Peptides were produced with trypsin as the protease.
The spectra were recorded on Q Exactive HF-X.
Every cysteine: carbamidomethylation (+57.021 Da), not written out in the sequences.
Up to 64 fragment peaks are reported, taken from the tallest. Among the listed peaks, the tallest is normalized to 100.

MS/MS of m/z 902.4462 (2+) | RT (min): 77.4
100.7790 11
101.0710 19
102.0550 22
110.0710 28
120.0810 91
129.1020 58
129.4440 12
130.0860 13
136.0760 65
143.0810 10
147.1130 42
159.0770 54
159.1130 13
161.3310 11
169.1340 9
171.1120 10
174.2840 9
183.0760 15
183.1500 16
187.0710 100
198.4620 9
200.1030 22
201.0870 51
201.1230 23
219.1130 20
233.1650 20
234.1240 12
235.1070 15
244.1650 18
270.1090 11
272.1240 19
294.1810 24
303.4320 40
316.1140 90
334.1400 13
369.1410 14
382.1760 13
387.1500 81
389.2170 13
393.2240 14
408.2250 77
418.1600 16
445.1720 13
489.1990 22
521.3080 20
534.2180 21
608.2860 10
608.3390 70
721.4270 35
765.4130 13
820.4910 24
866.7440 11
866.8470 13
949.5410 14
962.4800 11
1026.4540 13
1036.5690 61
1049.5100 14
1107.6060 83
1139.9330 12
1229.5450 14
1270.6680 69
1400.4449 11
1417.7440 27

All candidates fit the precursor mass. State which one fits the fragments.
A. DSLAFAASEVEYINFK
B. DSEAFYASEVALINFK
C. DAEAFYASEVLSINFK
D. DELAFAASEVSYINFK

Choice C, DAEAFYASEVLSINFK.

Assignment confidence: secure, 99%
Assigned peaks: 187.07 b2+, 120.08 imm. F, 316.11 b3+, 1107.61 y10+, 387.15 b4+, 408.23 y3+, 608.34 y5+, 1270.67 y11+, 136.08 imm. Y, 1036.57 y9+, 129.10 y1-H2O+, 159.08 a2+, 201.09 internal-AE, 147.11 y1+, 721.43 y6+, 1417.74 y12+, 294.18 y2+, 820.49 y7+, 201.12 internal-LS, 102.06 imm. E, 534.22 b5+, 219.11 internal-AF, 521.31 y4+, 272.12 internal-AEA, 183.08 internal-AE-H2O, 235.11 internal-YA, 949.54 y8+, 369.14 b4-H2O+, 130.09 y1-NH3+, 382.18 internal-AFY